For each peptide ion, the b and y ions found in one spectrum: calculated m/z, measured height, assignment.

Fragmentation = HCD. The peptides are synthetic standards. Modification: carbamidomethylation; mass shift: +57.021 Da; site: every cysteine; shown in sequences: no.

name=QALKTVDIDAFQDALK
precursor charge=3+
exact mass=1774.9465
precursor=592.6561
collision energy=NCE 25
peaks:
peak 721.39 / 999 (y6)
peak 907.45 / 949 (y8)
peak 792.43 / 749 (y7)
peak 574.32 / 639 (y5)
peak 361.20 / 290 (y6^2+)
peak 756.43 / 240 (b7)
peak 788.93 / 240 (y14^2+)
peak 446.26 / 220 (y4)
peak 1020.54 / 180 (y9)
peak 492.77 / 170 (b9^2+)
peak 147.11 / 150 (y1)
peak 396.72 / 140 (y7^2+)
peak 331.23 / 90 (y3)
peak 454.23 / 90 (y8^2+)
peak 510.77 / 90 (y9^2+)
peak 824.45 / 90 (y15^2+)
peak 1135.56 / 90 (y10)
peak 378.72 / 80 (b7^2+)
peak 1055.57 / 80 (b10)
peak 984.54 / 70 (b9)
peak 200.10 / 60 (b2)
peak 260.20 / 60 (y2)
peak 435.26 / 60 (b8^2+)
peak 723.37 / 60 (b13^2+)
peak 732.39 / 60 (y13^2+)
peak 869.51 / 60 (b8)
peak 287.66 / 30 (y5^2+)
peak 641.40 / 30 (b6)
peak 313.19 / 20 (b3)
peak 601.82 / 20 (b11^2+)

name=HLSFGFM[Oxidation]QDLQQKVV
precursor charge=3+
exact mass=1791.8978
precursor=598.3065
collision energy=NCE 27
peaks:
peak 689.34 / 999 (b6)
peak 838.42 / 420 (b14^2+)
peak 418.69 / 370 (b7^2+)
peak 118.09 / 340 (y1)
peak 542.27 / 330 (b5)
peak 1079.46 / 320 (b9)
peak 540.23 / 310 (b9^2+)
peak 836.38 / 300 (b7)
peak 596.78 / 220 (b10^2+)
peak 724.84 / 220 (b12^2+)
peak 1192.55 / 210 (b10)
peak 251.15 / 200 (b2)
peak 1320.60 / 190 (b11)
peak 485.25 / 170 (b4)
peak 217.15 / 150 (y2)
peak 345.25 / 150 (y3)
peak 714.45 / 150 (y6)
peak 601.37 / 130 (y5)
peak 957.54 / 130 (y8)
peak 1448.66 / 130 (b12)
peak 660.81 / 120 (b11^2+)
peak 829.48 / 120 (y7)
peak 345.17 / 100 (b6^2+)
peak 473.31 / 90 (y4)
peak 964.43 / 90 (b8)
peak 482.72 / 80 (b8^2+)
peak 338.18 / 70 (b3)
peak 788.88 / 50 (b13^2+)
peak 173.13 / 30 (y3^2+)

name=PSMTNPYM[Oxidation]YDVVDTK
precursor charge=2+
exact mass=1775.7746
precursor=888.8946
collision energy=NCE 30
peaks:
peak 531.22 / 999 (b5)
peak 1246.57 / 988 (y10)
peak 248.16 / 559 (y2)
peak 185.09 / 376 (b2)
peak 417.18 / 376 (b4)
peak 363.19 / 354 (y3)
peak 623.79 / 344 (y10^2+)
peak 676.35 / 322 (y6)
peak 147.11 / 301 (y1)
peak 462.26 / 258 (y4)
peak 561.32 / 258 (y5)
peak 316.13 / 215 (b3)
peak 986.45 / 215 (y8)
peak 1360.61 / 215 (y11)
peak 1149.51 / 161 (y9)
peak 1461.66 / 161 (y12)
peak 839.41 / 150 (y7)

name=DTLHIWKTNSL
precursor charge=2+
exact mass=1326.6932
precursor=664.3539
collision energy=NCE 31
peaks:
peak 467.22 / 999 (b4)
peak 499.77 / 909 (y8^2+)
peak 748.40 / 729 (y6)
peak 580.31 / 669 (b5)
peak 110.07 / 430 (immonium H)
peak 861.48 / 430 (y7)
peak 562.32 / 310 (y5)
peak 766.39 / 270 (b6)
peak 219.13 / 210 (y2)
peak 998.54 / 210 (y8)
peak 217.08 / 180 (b2)
peak 556.32 / 170 (y9^2+)
peak 598.81 / 160 (b10^2+)
peak 434.22 / 120 (y4)
peak 606.84 / 110 (y10^2+)
peak 555.29 / 100 (b9^2+)
peak 498.27 / 60 (b8^2+)
peak 894.48 / 60 (b7)
peak 995.53 / 60 (b8)
peak 333.18 / 50 (y3)
peak 1109.57 / 50 (b9)
peak 132.10 / 30 (y1)
peak 330.17 / 30 (b3)

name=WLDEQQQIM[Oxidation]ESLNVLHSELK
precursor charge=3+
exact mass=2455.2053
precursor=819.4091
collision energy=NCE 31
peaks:
peak 613.33 / 999 (y5)
peak 726.41 / 859 (y6)
peak 939.53 / 679 (y8)
peak 476.27 / 619 (y4)
peak 1139.64 / 569 (y10)
peak 260.20 / 460 (y2)
peak 1079.03 / 460 (y18^2+)
peak 300.17 / 440 (b2)
peak 1415.72 / 400 (y12)
peak 1268.68 / 370 (y11)
peak 1052.61 / 330 (y9)
peak 825.48 / 280 (y7)
peak 147.11 / 270 (y1)
peak 415.20 / 250 (b3)
peak 708.36 / 250 (y12^2+)
peak 928.42 / 220 (b7)
peak 764.91 / 190 (y13^2+)
peak 1135.57 / 180 (y19^2+)
peak 800.36 / 170 (b6)
peak 544.24 / 160 (b4)
peak 672.30 / 160 (b5)
peak 1041.50 / 160 (b8)
peak 1528.80 / 150 (y13)
peak 389.24 / 140 (y3)
peak 892.96 / 140 (y15^2+)
peak 1021.51 / 120 (y17^2+)
peak 470.27 / 110 (y8^2+)
peak 570.32 / 100 (y10^2+)
peak 828.93 / 90 (y14^2+)
peak 634.85 / 80 (y11^2+)
peak 956.99 / 80 (y16^2+)
peak 1155.56 / 70 (b19^2+)
peak 1656.86 / 70 (y14)
peak 526.81 / 50 (y9^2+)
peak 307.17 / 30 (y5^2+)
peak 413.25 / 30 (y7^2+)

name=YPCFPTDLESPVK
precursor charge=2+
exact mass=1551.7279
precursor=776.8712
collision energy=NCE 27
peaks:
peak 985.52 / 999 (y9)
peak 695.34 / 879 (y12^2+)
peak 1132.59 / 320 (y10)
peak 1292.62 / 300 (y11)
peak 421.15 / 240 (b3)
peak 568.22 / 210 (b4)
peak 430.27 / 130 (y4)
peak 261.12 / 110 (b2)
peak 343.23 / 100 (y3)
peak 646.81 / 80 (y11^2+)
peak 672.39 / 80 (y6)
peak 493.26 / 70 (y9^2+)
peak 147.11 / 50 (y1)
peak 888.47 / 50 (y8)
peak 881.35 / 40 (b7)
peak 1123.48 / 40 (b9)
peak 559.31 / 30 (y5)
peak 787.42 / 30 (y7)
peak 1210.51 / 30 (b10)
peak 1389.67 / 30 (y12)
peak 566.80 / 20 (y10^2+)
peak 994.43 / 20 (b8)
peak 1406.63 / 20 (b12)